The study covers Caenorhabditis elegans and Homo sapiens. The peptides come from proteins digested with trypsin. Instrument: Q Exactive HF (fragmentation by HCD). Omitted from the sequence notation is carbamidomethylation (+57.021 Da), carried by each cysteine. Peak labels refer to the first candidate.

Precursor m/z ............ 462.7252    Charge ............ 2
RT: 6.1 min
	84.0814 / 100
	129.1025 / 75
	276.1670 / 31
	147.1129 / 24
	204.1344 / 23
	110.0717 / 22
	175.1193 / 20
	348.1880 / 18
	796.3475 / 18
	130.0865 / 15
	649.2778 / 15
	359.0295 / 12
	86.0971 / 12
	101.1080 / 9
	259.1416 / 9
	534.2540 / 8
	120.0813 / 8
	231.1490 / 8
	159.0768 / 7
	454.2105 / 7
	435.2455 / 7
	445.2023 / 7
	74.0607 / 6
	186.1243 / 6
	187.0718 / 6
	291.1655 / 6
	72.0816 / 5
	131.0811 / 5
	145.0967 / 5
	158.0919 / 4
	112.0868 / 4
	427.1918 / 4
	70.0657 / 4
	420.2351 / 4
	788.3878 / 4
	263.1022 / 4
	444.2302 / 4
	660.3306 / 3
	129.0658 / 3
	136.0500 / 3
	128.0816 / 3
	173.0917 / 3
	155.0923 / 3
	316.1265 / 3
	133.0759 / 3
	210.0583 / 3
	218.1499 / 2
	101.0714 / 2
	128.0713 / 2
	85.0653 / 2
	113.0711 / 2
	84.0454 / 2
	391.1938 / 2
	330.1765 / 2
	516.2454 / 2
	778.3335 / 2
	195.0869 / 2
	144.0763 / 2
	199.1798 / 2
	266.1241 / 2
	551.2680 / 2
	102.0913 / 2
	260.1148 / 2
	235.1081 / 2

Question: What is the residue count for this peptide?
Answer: 9 residues.

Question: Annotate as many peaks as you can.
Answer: 147.1129 [y_1 +K], 204.1344 [y_2 +G], 291.1655 [y_3 +S], 348.1880 [y_4 +G], 534.2540 [y_6 +AD], 649.2778 [y_7 +D], 796.3475 [y_8 +F], 276.1670 [b_2 +KF], 391.1938 [b_3 +D], 778.3335 [b_8], 129.1025 [y_1-H2O], 130.0865 [y_1-NH3], 186.1243 [y_2-H2O], 330.1765 [y_4-H2O], 516.2454 [y_6-H2O], 259.1416 [b_2-NH3], 444.2302 [b_4-H2O], 445.2023 [b_4-NH3], 101.1080 [a_1], 454.2105 [precursor-NH3²⁺], 84.0814 [Imm-K-NH3], 120.0813 [Imm-F]

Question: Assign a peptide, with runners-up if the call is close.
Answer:
- KFDADGSGK (confidence 99%)

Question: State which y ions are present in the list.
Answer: y1, y2, y3, y4, y6, y7 and y8.

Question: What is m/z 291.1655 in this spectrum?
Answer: The peak at m/z 291.1655 comes from y_3, that is, the last 3 residues (SGK), charge 1+.

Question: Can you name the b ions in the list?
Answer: b2, b3 and b8.

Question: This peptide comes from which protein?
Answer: EF-hand domain-containing protein (pat-10, G5EF37, Caenorhabditis elegans), residues 62 to 70.